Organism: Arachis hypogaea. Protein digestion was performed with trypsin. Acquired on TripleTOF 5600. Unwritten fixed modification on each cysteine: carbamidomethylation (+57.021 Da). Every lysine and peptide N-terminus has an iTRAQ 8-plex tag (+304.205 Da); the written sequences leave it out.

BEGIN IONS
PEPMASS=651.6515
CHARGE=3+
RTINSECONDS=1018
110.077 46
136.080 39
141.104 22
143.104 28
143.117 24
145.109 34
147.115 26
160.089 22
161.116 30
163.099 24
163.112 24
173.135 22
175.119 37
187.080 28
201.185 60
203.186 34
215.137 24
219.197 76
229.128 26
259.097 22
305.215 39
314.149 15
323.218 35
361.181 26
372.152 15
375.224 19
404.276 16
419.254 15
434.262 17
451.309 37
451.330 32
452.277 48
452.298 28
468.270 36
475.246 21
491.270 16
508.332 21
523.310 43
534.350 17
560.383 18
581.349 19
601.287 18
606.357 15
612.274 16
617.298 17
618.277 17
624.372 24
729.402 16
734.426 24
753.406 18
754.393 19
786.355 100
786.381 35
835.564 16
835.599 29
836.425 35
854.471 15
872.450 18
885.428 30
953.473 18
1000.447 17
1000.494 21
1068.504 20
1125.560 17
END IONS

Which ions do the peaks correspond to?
{"175.119": "y1", "361.181": "y3", "618.277": "y5", "786.381": "y7", "885.428": "y8", "452.277": "b1", "523.310": "b2", "624.372": "b3", "753.406": "b4", "854.471": "b5", "606.357": "b3-H2O"}

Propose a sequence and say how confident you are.
FATETVDVPAQEGER
Confidence: very strong, 99%
Also possible: none close

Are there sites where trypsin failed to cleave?
No.

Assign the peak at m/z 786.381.
m/z 786.381: y7, the last 7 residues (PAQEGER), charge 1+.

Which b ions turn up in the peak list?
b1, b2, b3, b4 and b5.